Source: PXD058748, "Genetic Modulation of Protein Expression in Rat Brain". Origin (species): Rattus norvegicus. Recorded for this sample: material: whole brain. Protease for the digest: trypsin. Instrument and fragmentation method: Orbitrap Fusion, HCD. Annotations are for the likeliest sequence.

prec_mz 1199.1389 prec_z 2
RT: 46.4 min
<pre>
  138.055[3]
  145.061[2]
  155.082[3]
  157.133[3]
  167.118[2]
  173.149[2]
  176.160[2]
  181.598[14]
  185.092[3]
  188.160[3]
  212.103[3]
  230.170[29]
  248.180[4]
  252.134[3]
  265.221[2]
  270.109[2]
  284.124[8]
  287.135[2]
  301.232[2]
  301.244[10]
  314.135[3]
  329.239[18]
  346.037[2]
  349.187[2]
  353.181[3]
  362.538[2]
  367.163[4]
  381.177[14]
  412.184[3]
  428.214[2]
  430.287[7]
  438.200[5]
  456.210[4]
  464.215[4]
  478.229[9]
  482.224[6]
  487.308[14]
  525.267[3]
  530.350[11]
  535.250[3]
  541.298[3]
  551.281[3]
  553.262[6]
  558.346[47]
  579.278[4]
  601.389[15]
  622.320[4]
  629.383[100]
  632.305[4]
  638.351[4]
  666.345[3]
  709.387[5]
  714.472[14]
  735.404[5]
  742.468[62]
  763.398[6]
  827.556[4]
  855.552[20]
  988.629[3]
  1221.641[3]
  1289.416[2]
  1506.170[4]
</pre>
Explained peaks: 329.24 -> b1 +(tmt)-V | 430.29 -> b2 +T | 487.31 -> b3 +G | 558.35 -> b4 +A | 629.38 -> b5 +A | 742.47 -> b6 +L | 855.55 -> b7 +I | 301.24 -> a1 | 530.35 -> a4 | 601.39 -> a5 | 714.47 -> a6 | 827.56 -> a7 | 145.06 -> int. SG | 155.08 -> int. PG | 252.13 -> int. PPG | 284.12 -> int. PGE | 287.14 -> int. GQT | 349.19 -> int. PPPG | 381.18 -> int. PPGE | 456.21 -> int. PGETA | 478.23 -> int. PPPGE | 482.22 -> int. PPGET | 553.26 -> int. PPGETA | 579.28 -> int. PPPGET | 230.17 -> cleaved tag
Top candidate: (tmt)-VTGAALIPPPGETALASSGQTTE (confidence 90%)
Chemical formula: C101[13C]4H174N25[15N]O37
Calculated monoisotopic mass: 2396.2638 Da
Backbone bonds with an ion: 7 of 22
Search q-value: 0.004
Residues the ladder does not order: P8-E23